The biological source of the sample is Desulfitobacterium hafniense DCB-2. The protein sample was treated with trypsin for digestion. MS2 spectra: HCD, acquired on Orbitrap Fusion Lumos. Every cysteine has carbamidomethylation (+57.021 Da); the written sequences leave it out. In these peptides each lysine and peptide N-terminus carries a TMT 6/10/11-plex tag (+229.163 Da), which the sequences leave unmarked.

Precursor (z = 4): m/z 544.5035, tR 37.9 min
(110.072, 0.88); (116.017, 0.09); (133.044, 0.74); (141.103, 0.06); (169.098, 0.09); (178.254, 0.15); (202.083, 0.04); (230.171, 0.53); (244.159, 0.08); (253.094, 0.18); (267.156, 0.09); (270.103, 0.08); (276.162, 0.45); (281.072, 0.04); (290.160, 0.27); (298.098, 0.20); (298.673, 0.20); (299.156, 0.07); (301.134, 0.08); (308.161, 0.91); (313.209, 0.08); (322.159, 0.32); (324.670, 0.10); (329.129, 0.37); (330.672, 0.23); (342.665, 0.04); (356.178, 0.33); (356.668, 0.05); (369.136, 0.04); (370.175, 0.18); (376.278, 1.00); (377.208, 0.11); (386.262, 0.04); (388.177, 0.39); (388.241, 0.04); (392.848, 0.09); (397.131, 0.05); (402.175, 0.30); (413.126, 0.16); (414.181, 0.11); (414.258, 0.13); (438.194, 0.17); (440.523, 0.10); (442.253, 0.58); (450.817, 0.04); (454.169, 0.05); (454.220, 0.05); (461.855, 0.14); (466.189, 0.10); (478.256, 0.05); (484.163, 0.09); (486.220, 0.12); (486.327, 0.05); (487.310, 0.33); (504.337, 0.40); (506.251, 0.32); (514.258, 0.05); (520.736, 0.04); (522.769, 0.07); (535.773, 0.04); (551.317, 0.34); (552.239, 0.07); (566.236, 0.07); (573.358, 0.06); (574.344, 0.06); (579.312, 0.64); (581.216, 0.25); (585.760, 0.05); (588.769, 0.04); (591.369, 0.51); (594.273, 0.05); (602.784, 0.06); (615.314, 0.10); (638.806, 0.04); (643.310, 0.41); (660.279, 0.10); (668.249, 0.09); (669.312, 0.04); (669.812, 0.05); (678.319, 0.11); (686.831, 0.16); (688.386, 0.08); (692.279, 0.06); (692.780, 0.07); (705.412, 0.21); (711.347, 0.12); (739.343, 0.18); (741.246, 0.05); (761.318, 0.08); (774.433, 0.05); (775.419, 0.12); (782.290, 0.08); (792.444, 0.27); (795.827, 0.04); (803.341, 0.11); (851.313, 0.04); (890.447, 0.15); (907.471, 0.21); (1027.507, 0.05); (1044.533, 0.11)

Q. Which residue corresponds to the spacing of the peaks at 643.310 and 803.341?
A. The peaks are 160.031 apart, matching cysteine (C) with carbamidomethylation with residue mass 160.031.

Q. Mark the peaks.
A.
376.278 y1
504.337 y2
591.369 y3
705.412 y4
792.444 y5
907.471 y6
1044.533 y7
522.769 y7^2+
602.784 y8^2+
686.831 y10^2+
377.208 b1
506.251 b2
643.310 b3
322.159 b3^2+
803.341 b4
402.175 b4^2+
486.220 b6^2+
566.236 b7^2+
692.279 b9^2+
461.855 b9^3+
486.327 y2-18
487.310 y2-17
244.159 y2-17^2+
573.358 y3-18
574.344 y3-17
688.386 y4-17
774.433 y5-18
775.419 y5-17
890.447 y6-17
1027.507 y7-17
514.258 y7-17^2+
594.273 y8-17^2+
678.319 y10-17^2+
442.253 b2-64
579.312 b3-64
739.343 b4-64
478.256 a2
615.314 a3
141.103 int PA-28
169.098 int PA
202.083 int SN
253.094 int HD
270.103 int HC-28
298.098 int HC
329.129 int CPA
369.136 int ACH
413.126 int CHD
454.169 int HDSN
466.189 int HCPA
484.163 int ACHD
581.216 int PACHD
668.249 int PACHDS
110.072 Imm-H
133.044 Imm-C(cam)
230.171 tag ion
692.780 b9^2+ iso1

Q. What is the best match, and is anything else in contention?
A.
- M[+15.9949]EHCPACHDSNSQK (99%)